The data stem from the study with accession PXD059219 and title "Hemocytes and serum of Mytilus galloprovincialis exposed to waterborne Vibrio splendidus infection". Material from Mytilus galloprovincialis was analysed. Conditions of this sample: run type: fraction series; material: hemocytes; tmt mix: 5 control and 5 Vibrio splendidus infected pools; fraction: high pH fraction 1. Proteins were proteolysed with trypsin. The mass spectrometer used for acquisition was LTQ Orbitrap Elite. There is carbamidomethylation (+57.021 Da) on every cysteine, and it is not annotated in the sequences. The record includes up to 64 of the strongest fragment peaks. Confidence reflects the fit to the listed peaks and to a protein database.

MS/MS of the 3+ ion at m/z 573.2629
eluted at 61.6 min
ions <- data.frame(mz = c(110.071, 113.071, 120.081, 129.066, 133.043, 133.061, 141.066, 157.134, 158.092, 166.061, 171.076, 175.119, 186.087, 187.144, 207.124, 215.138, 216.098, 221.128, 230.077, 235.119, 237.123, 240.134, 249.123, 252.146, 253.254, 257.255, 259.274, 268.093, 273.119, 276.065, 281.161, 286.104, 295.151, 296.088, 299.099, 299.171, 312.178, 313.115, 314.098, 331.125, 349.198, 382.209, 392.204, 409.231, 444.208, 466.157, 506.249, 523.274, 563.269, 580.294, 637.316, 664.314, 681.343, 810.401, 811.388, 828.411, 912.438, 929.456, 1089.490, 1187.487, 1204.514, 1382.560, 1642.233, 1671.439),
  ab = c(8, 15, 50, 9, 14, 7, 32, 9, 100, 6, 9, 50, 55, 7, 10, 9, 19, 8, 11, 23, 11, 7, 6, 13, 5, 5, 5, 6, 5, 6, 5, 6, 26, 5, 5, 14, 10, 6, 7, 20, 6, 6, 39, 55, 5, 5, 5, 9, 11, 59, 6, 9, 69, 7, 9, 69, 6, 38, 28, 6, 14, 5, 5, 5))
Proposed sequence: NAITNDCTFTGNPHR, 0.99
Modifications: only the fixed ones | Chemical formula: C70H108N24O25S | Monoisotopic mass: 1716.7638 Da | Explained intensity: 82% | Bond coverage: 12 of 14 | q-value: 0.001 | Taxon: Mytilus galloprovincialis | Order taken from the database: N1-A2, T4-N5
Fragment annotation: 110.071 [imm H], 120.081 [imm F], 133.043 [imm C(cam)], 158.092 [a2], 175.119 [y1], 186.087 [b2], 187.144 [int. IT-CO], 207.124 [int. PH-CO], 215.138 [int. IT], 216.098 [int. TN], 221.128 [int. TF-CO], 230.077 [int. ND], 235.119 [int. PH], 249.123 [int. TF], 273.119 [int. TGN], 276.065 [int. DC], 281.161 [b3-H2O], 295.151 [y2-NH3], 299.171 [b3], 312.178 [y2], 313.115 [int. TND-H2O], 331.125 [int. TND], 382.209 [b4-H2O], 392.204 [y3-NH3], 409.231 [y3], 444.208 [int. ITND], 506.249 [y4-NH3], 523.274 [y4], 563.269 [y5-NH3], 580.294 [y5], 664.314 [y6-NH3], 681.343 [y6], 810.401 [y7-H2O], 811.388 [y7-NH3], 828.411 [y7], 912.438 [y8-NH3], 929.456 [y8], 1089.490 [y9], 1187.487 [y10-NH3], 1204.514 [y10]